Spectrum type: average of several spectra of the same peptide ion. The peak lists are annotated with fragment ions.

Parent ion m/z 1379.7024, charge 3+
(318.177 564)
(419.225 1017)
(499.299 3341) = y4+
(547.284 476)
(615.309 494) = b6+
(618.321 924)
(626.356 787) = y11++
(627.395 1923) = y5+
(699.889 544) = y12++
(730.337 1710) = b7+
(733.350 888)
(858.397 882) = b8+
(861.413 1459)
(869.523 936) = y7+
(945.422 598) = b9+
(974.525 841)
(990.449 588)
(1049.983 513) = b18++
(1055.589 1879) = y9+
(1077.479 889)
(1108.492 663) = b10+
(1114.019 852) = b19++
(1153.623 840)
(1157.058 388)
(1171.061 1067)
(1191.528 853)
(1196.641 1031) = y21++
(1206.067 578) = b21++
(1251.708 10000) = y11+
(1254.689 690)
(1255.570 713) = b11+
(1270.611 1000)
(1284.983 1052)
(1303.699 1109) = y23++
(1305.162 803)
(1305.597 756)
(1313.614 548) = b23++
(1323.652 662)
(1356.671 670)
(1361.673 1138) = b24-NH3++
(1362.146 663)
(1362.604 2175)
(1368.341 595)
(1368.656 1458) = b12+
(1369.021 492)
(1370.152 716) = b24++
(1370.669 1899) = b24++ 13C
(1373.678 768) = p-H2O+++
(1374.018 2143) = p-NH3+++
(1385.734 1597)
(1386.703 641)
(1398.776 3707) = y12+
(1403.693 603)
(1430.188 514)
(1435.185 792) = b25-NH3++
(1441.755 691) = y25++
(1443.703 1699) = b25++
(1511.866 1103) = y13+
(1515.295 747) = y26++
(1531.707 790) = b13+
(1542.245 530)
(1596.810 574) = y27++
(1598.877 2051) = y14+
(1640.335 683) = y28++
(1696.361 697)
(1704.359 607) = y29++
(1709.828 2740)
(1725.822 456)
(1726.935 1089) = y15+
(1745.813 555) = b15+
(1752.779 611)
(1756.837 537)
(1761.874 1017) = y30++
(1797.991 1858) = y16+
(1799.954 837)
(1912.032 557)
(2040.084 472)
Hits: {"GLDSNKDQSYFLYTLSHEQIAQSLFPVGELEKPQVR": 0.99}
Modifications: none
Molecular formula: C186H286N48O59
Explained intensity: 64%
Cleavages seen: 21 of 35
Protein match: tRNA-specific 2-thiouridylase MnmA (mnmA, P25745)
Position in protein: 144-179

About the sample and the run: This sample is of Escherichia coli origin. Peptides were fragmented with HCD.